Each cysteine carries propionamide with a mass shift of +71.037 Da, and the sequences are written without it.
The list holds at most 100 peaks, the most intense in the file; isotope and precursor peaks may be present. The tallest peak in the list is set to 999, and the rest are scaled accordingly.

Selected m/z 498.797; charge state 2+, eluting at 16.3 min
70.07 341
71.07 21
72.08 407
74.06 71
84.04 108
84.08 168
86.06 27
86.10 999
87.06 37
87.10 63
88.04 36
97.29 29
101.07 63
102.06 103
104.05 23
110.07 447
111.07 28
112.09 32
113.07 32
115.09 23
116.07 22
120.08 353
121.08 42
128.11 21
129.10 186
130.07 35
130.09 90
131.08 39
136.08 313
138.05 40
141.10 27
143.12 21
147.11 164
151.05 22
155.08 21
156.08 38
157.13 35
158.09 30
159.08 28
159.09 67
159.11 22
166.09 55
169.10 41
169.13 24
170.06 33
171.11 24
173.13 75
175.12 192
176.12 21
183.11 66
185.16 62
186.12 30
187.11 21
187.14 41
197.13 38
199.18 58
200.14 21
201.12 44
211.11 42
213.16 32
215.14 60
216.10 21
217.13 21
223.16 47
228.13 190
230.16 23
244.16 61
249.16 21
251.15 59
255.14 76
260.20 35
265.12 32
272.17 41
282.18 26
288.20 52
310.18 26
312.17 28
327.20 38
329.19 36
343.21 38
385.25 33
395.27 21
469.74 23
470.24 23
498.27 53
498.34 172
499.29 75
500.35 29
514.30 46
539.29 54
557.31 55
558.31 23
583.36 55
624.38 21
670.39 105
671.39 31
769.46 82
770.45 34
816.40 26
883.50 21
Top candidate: LNVIT[Formyl]VGPR
Est. probability: 90%
PTMs: formylation on T5 | Chemical formula: C44H77N13O13 | Calculated monoisotopic mass: 995.5764 Da | Intensity explained: 40% | Cleavages seen: 7 of 8 | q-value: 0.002 | Order taken from the database: T5-V6
Fragment assignments:
y_1 +R	175.12
y_2 +P	272.17
y_3 +G	329.19
y_5 +T[Formyl]V	557.31
y_6 +I	670.39
y_7 +V	769.46
y_8 +N	883.50
b_2 +LN	228.13
b_3 +V	327.20
y_1-17	158.09
y_2-17	255.14
y_3-17	312.17
y_5-18	539.29
b_2-17	211.11
b_3-17	310.18
a_2	200.14
imm P	70.07
imm V	72.08
imm L/I	86.10
imm N	87.06
imm R-17	112.09
imm P isotope	71.07
imm L/I isotope	87.10
y_1 isotope	176.12
y_5 isotope	558.31
y_6 isotope	671.39

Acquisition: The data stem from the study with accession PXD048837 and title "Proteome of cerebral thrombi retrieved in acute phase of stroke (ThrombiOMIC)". Source organism: Homo sapiens. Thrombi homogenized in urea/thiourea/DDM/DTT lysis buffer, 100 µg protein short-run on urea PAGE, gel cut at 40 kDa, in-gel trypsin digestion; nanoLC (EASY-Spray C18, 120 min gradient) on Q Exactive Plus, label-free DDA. The digest was prepared with trypsin. Tandem mass spectra were obtained by HCD.